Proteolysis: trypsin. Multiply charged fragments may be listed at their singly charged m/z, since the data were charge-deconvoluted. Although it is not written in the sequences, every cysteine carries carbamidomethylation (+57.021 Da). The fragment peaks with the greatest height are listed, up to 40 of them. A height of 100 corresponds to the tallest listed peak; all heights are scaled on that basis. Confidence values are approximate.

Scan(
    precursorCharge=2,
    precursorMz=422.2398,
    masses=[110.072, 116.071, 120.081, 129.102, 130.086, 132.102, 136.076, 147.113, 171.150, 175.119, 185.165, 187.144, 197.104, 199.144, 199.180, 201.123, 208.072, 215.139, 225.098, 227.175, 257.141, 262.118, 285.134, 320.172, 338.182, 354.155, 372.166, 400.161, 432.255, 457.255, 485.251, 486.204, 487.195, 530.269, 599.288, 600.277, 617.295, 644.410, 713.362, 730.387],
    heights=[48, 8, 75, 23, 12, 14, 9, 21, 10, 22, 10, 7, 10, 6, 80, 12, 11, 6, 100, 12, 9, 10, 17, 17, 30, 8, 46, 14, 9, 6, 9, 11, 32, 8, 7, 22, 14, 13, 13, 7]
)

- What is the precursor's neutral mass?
  842.465 Da. Working: subtract the proton mass 1.00728 from the m/z, then multiply by 2.

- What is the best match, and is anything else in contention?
  LLSHFNL
Assignment confidence: 0.95
Next best: none found

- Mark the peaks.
  199.18 = a2+ | 120.08 = imm. F | 110.07 = imm. H | 372.17 = int. SHF | 338.18 = int. LSH | 600.28 = y5-NH3+ | 320.17 = int. LSH-H2O | 617.30 = y5+ | 132.10 = y1+ | 713.36 = y6-NH3+ | 227.18 = b2+ | 485.25 = int. LSHF | 530.27 = y4+ | 354.16 = int. SHF-H2O | 599.29 = y5-H2O+ | 730.39 = y6+

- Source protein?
  Exocyst complex component 3 (LOC118281579, A0A9R0DK72, Spodoptera frugiperda), residues 742 to 748.

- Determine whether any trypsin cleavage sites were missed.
  It has none.

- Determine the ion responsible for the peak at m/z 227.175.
  What appears at m/z 227.175 is b2+, namely the first 2 residues (LL), charge 1+.

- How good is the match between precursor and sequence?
  By calculation the m/z is 422.2398, which means an error of 0.0 ppm.